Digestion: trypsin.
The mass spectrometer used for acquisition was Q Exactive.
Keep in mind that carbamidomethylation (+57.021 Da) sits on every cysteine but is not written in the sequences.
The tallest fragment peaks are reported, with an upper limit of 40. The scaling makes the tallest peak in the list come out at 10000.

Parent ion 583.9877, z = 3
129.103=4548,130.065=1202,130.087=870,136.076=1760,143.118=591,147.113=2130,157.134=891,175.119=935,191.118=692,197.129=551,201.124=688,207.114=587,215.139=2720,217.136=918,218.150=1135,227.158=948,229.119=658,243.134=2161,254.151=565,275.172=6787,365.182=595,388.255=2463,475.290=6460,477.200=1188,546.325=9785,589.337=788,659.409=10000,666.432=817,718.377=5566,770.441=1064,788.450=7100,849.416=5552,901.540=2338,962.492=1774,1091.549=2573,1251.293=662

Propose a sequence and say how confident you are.
1) KIAFEEMLELASLGAK | 0.99

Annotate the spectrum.
147.113 y1, 218.150 y2, 275.172 y3, 388.255 y4, 475.290 y5, 546.325 y6, 659.409 y7, 788.450 y8, 901.540 y9, 589.337 b5, 718.377 b6, 849.416 b7, 962.492 b8, 1091.549 b9, 129.103 y1-H2O, 130.087 y1-NH3, 201.124 y2-NH3, 770.441 y8-H2O, 215.139 int(LE-CO), 243.134 int(LE), 477.200 int(AFEE)

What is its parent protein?
Aspartokinase (Pden_0862, A1B0C9), residues 195 to 210.